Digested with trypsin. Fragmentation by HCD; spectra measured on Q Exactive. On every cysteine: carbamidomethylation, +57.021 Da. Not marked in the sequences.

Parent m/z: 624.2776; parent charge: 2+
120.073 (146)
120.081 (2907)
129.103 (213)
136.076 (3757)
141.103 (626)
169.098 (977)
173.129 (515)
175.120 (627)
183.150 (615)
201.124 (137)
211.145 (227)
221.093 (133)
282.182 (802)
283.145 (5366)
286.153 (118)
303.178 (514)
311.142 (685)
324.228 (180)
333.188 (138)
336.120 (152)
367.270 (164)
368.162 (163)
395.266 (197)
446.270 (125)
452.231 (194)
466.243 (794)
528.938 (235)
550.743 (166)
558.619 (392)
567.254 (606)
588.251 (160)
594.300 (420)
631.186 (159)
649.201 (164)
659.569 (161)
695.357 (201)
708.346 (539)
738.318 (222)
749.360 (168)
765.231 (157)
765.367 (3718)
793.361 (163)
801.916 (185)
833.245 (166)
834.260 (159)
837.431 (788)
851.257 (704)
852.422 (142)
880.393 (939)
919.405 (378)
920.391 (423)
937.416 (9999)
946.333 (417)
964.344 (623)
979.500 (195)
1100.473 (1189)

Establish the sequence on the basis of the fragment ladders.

At charge 2+, a precursor m/z of 624.2776 gives a neutral mass of 1246.541 Da.

y series read C-terminus first; origin at water plus a proton (19.018):
y1 175.120: +156.102 = R
y2 303.178: +128.058 = Q
y3 466.243: +163.065 = Y
y4 594.300: +128.057 = Q
y5 708.346: +114.046 = N
y6 765.367: +57.021 = G
y7 880.393: +115.026 = D
y8 937.416: +57.023 = G
y9 1100.473: +163.057 = Y
How far from the last y ion to MH+? 147.07 = F

b-ion ladder, read starting at the N-terminus, from a single proton (1.007):
b2 311.142: +310.135 = a gap that fits F + Y (order open)
b3 368.162: +57.020 = G

The matched peptide is FYGDGNQYQR, calculated mass 1246.537 Da.

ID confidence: 0.99
Identified fragments:
937.42 → y8
283.15 → a2
136.08 → Y immonium
765.37 → y6
120.08 → F immonium
1100.47 → y9
880.39 → y7
466.24 → y3
311.14 → b2
175.12 → y1
708.35 → y5
303.18 → y2
920.39 → y8-17
594.30 → y4
919.41 → y8-18
550.74 → y9(2+)
368.16 → b3
336.12 → internal-YGD
221.09 → internal-YG
286.15 → y2-17